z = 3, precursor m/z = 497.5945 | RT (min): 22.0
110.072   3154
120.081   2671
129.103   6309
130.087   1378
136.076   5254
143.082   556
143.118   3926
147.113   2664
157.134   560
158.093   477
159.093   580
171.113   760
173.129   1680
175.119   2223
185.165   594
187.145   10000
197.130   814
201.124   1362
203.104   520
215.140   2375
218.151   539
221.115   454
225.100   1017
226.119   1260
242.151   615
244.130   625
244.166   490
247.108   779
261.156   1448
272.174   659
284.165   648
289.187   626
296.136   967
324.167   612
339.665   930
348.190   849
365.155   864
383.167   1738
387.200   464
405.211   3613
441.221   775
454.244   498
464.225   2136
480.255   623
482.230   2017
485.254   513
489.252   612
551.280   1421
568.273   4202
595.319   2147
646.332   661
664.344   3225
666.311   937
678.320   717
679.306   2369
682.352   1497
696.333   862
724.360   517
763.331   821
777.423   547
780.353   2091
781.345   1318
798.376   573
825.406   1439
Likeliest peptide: ASHSVISLQYGSNK
Estimated confidence: secure, 99%
Error: +6.1 ppm; Explained intensity: 53%; Bonds covered: 10 of 13; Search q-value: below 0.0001; Precursor neutral mass: 1489.762 Da; Order not fixed by the main ion series: A1-H3, V5-I6
Fragment annotation: y_1-H2O 129.103, Imm-Y 136.076, y_5 568.273, y_4 405.211, b_7-H2O 664.344, Imm-H 110.072, y_1 147.113, y_6-NH3 679.306, b_6 595.319, b_5-H2O 464.225, b_4 383.167, IS-CO internal 173.129, b_7 682.352, y_2 261.156, y_1-NH3 130.087, IS internal 201.124, SH internal 225.100, b_3 296.136, y_6-H2O^2+ 339.665, b_4-H2O 365.155, y_6 696.333, y_3 348.190, y_6-H2O 678.320, y_2-NH3 244.130, LQ internal 242.151, HSV internal 324.167, b_8-H2O 777.423, y_4-H2O 387.200

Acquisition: Proteins were digested with trypsin. Data were collected on Q Exactive HF.